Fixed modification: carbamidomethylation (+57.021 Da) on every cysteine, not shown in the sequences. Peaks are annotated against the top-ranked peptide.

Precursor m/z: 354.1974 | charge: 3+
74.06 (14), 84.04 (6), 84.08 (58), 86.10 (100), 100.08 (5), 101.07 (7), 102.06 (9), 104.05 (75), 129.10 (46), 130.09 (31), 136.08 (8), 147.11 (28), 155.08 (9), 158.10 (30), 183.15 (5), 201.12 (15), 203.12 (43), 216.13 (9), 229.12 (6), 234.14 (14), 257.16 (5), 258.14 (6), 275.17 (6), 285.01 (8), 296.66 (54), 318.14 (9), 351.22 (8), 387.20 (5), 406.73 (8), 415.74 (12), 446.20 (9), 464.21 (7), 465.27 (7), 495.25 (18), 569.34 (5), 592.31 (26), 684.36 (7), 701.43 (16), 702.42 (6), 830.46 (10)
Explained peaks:
ion	m/z
y1 +K	147.11
y1++	74.06
y2 +S	234.14
y6	701.43
y6++	351.22
y7 +E	830.46
y7++	415.74
y8++ +V	465.27
y1-H2O	129.10
y1-NH3	130.09
y2-H2O	216.13
y7-H2O++	406.73
a2	203.12
int. LS	201.12
int. VE	229.12
int. ETR	387.20
immonium E-H2O	84.04
immonium K-NH3	84.08
immonium L/I	86.10
immonium E	102.06
immonium M	104.05
Best candidate: MVETRPLSK (firm)
Theoretical neutral mass: 1059.5747 Da; Mass error: -4.0 ppm; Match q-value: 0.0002; Observed mass: 1059.570 Da; Residues the ladder does not order: T4-L7

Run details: The sample derives from Nitrospira moscoviensis. The sample: run type: fraction series; strain: M-1; genome: NZ_CP011801.1; material: cells; medium: NOB mineral salts medium with nitrite; setting: membrane bioreactor, steady state; extract: soluble protein fraction, high pH reversed-phase fractionated; fraction: high pH fraction 3. Proteolysis: trypsin. Data were collected on Q Exactive.